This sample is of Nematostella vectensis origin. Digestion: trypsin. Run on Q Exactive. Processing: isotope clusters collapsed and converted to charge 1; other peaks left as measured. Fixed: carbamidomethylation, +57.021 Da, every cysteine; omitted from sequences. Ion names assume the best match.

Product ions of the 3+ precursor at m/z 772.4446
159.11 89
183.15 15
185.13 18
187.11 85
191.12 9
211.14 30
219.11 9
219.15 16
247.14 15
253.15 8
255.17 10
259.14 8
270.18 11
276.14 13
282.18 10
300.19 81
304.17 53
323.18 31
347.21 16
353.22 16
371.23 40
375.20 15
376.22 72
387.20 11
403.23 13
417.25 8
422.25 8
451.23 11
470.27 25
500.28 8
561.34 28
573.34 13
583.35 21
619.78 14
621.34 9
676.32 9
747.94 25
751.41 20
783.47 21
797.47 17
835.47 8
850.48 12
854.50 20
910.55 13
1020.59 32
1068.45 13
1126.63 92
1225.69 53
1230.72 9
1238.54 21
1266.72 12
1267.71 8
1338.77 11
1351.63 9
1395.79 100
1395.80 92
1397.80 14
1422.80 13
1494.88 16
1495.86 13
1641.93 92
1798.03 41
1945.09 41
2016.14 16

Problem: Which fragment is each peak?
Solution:
ion	m/z
y3+	376.22
y5+	561.34
y7+	797.47
y8+	910.55
y10+	1126.63
y11+	1225.69
y12+	1338.77
y13+	1395.80
y14+	1494.88
y14++	747.94
y15+	1641.93
y17+	1798.03
y18+	1945.09
y19+	2016.14
b2+	187.11
b3+	300.19
b4+	371.23
b3-H2O+	282.18
b4-H2O+	353.22
b5-H2O+	500.28
a2+	159.11
internal PL-CO	183.15
internal IA	185.13
internal AF-CO	191.12
internal PL	211.14
internal AF	219.11
internal VF-CO	219.15
internal VF	247.14
internal VGL	270.18
internal AFG	276.14
internal FGV	304.17
internal HGK	323.18
internal AFGV	375.20
internal GVFV	403.23
internal FVGL	417.25
internal FGVF	451.23

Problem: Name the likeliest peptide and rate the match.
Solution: SVIAFGVFVGLVSELVHGKPLF
ID confidence: 99%

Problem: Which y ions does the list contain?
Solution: y3, y5, y7, y8, y10, y11, y12, y13, y14, y15, y17, y18 and y19.

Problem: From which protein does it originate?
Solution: Uncharacterized protein (NEMVEDRAFT_v1g232537, A7S0N9), residues 142 to 163.

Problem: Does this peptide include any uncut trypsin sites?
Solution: None.